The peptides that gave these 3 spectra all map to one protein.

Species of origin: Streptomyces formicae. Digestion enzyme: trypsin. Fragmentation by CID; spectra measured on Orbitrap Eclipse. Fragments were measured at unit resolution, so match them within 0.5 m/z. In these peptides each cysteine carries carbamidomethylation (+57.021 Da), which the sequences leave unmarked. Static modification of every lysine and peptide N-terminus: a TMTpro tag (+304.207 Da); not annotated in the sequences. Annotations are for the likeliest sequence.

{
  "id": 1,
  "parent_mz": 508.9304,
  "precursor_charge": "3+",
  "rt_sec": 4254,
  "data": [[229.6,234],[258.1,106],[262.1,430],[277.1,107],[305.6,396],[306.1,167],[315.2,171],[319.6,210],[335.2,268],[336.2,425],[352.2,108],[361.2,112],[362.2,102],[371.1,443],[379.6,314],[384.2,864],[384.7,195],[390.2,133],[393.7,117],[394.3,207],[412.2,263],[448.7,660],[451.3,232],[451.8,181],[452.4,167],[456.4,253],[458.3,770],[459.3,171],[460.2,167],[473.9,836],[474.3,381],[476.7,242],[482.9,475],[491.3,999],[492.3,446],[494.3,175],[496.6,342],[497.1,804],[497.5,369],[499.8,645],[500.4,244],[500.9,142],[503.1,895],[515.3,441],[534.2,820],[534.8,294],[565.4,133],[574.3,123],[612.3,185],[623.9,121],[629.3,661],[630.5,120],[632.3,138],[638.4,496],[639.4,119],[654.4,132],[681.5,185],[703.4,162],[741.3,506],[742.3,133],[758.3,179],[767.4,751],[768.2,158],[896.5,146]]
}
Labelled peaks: y2 +SR at 262.1, y3 +V at 361.2, y4 +P at 458.3, y4++ at 229.6, y5 +G at 515.3, y5++ at 258.1, y6 +N at 629.3, y6++ at 315.2, y7 +E at 758.3, y7++ at 379.6, b1 +W at 491.3, b2 +F at 638.4, b3 +E at 767.4, b4 +E at 896.5, b6++ +NG at 534.2, b8++ +PV at 632.3, y6-NH3 at 612.3, parent-H2O+++ at 503.1, y4 M+1 at 459.3, b1 M+1 at 492.3, y6 M+1 at 630.5, b2 M+1 at 639.4, b3 M+1 at 768.2
Peptide call: WFEENGPVSR (prob. 99%)

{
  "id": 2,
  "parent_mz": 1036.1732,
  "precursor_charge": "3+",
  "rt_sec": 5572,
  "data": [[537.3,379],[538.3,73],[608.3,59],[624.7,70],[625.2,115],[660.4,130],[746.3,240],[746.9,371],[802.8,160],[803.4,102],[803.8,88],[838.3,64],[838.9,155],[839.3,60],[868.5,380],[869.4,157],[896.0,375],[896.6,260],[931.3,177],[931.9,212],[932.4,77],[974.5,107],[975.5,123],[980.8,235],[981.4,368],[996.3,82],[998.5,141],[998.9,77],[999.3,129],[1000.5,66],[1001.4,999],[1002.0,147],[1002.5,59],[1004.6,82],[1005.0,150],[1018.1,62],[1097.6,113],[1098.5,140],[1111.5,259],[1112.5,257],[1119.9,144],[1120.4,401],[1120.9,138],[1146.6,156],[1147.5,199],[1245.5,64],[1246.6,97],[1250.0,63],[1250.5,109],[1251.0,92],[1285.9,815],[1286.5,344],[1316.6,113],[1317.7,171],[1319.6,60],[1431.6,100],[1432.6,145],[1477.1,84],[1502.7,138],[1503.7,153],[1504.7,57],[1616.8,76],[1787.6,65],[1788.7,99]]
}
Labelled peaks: y5 at 537.3, y6 +A at 608.3, y8 +PY at 868.5, y10 +DY at 1146.6, y11 +V at 1245.5, y12 +A at 1316.6, y13 +D at 1431.6, y14 +A at 1502.7, y17 +GDI at 1787.6, y19++ +HA at 998.9, b6 at 1111.5, b7++ +H at 625.2, b8 +A at 1319.6, b10++ +GD at 746.3, b11++ +I at 802.8, b12++ +A at 838.9, b13++ +D at 896.0, b14++ +A at 931.9, b15++ +V at 981.4, b17++ +DY at 1120.4, b19++ +PY at 1250.5, b20++ +A at 1285.9, y5 M+1 at 538.3, y8 M+1 at 869.4, y14 M+1 at 1503.7
Peptide call: AFECWIHAGDIADAVDYPYAPPAPR (prob. 99%)

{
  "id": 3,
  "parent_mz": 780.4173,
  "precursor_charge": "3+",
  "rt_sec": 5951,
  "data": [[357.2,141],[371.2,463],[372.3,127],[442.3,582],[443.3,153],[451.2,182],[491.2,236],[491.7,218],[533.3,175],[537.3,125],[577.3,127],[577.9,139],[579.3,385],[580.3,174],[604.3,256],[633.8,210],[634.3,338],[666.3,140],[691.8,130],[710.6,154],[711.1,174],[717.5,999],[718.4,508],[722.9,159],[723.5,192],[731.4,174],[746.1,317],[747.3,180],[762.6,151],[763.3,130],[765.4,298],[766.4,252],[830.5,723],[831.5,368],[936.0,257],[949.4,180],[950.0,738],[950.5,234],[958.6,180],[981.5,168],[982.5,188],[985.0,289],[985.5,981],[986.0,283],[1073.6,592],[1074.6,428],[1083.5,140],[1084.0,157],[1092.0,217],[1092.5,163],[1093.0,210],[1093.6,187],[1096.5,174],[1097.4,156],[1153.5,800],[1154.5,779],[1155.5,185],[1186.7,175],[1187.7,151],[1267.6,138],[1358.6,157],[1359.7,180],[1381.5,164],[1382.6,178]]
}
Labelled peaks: y3 +PVR at 371.2, y4 +A at 442.3, y5 +H at 579.3, y6 +W at 765.4, y8 +SE at 981.5, y9 +D at 1096.5, y10 +G at 1153.5, y10++ at 577.3, y11++ +I at 633.8, y12 +D at 1381.5, y12++ at 691.8, b2 +LD at 533.3, b3 +A at 604.3, b4 +L at 717.5, b5 +L at 830.5, b6 +Q at 958.6, b7 +D at 1073.6, b8 +I at 1186.7, b10 +GD at 1358.6, b11++ +S at 723.5, b14++ +EWH at 950.0, b15++ +A at 985.5, b17++ +PV at 1083.5, y3 M+1 at 372.3, y4 M+1 at 443.3, y5 M+1 at 580.3, b4 M+1 at 718.4, b5 M+1 at 831.5, b7 M+1 at 1074.6, b8 M+1 at 1187.7, y12 M+1 at 1382.6
Peptide call: LDALLQDIGDSEWHAPVR (prob. 99%)

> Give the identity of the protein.
Uncharacterized protein (KY5_3554, A0A291QAB7).

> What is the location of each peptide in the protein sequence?
LDALLQDIGDSEWHAPVR (159-176), WFEENGPVSR (179-188), AFECWIHAGDIADAVDYPYAPPAPR (308-332).

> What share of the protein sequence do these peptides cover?
The sequence coverage is 53 of 450 residues, equal to 12%.